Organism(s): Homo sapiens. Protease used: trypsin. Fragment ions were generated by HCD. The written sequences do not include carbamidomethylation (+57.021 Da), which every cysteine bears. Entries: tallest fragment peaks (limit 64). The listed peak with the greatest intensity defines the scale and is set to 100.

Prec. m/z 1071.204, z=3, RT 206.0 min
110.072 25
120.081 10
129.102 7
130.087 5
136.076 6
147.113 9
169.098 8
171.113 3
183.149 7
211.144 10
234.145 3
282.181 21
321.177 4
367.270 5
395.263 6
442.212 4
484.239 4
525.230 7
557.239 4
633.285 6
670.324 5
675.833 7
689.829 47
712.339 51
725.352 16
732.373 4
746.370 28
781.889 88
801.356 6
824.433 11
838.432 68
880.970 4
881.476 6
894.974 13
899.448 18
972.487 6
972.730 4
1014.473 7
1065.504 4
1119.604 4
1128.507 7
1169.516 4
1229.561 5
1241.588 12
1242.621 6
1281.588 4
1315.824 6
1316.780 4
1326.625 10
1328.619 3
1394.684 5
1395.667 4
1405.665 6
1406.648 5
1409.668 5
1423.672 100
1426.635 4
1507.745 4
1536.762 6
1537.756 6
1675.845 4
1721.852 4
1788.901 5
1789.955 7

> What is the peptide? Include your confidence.
IPAICDMPTELHIALLPPSQN[+0.9840]SNTLYSSK
Confidence: confident, 98%

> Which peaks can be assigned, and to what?
147.113	y1
234.145	y2
321.177	y3
484.239	y4
899.448	y8
1014.473	y9
1229.561	y11
1326.625	y12
1423.672	y13
712.339	y13 2+
1536.762	y14
211.144	b2
282.181	b3
395.263	b4
670.324	b6
801.356	b7
1128.507	b10
1241.588	b11
689.829	b12 2+
746.370	b13 2+
781.889	b14 2+
1675.845	b15
838.432	b15 2+
894.974	b16 2+
129.102	y1-H2O
130.087	y1-NH3
1405.665	y13-H2O
1406.648	y13-NH3
183.149	a2
367.270	a4
169.098	PA internal
442.212	PAIC internal
525.230	PPSQN[+0.9840] internal
557.239	PAICD internal
110.072	imm. H
136.076	imm. Y
1537.756	y14 iso1

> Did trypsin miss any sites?
The peptide contains none.

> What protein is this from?
Aldehyde oxidase (AOX1, Q06278), residues 1238 to 1266.

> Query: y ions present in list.
y1, y2, y3, y4, y8, y9, y11, y12, y13 and y14.